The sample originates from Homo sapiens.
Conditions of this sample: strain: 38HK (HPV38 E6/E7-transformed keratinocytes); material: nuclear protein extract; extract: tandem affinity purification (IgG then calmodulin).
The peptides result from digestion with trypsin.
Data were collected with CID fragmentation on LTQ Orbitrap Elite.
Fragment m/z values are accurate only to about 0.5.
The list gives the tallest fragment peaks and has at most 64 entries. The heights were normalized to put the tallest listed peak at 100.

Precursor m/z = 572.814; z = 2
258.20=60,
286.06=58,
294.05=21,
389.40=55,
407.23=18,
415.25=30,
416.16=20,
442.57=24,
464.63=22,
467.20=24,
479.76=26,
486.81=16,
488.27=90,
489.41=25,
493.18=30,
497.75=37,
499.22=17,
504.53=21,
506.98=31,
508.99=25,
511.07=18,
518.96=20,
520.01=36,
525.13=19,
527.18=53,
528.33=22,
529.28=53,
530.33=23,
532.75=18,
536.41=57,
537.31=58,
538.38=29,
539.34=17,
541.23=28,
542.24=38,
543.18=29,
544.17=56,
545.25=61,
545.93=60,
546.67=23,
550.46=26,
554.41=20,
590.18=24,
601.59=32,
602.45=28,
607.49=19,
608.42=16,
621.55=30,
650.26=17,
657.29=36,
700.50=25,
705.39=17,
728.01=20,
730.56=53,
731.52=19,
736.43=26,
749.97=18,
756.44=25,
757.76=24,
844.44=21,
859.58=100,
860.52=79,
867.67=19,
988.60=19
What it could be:
  (cam)-VEEEIVTLR (confidence 0.85)
Modifications: carbamidomethylation on the N-terminus; Formula: C49H85N13O18; Monoisotopic mass: 1143.6136 Da; Cleavages seen: 6 of 8; From protein: Tumor protein D54 (TPD52L2, O43399); Location: 56-64; Protein's organism: Homo sapiens; Order taken from the database: T7-R9
Peak annotations:
258.20 → a2
286.06 → b2
389.40 → y3
415.25 → b3
488.27 → y4
489.41 → y4 isotope
544.17 → b4
601.59 → y5
657.29 → b5
730.56 → y6
731.52 → y6 isotope
756.44 → b6
859.58 → y7
988.60 → y8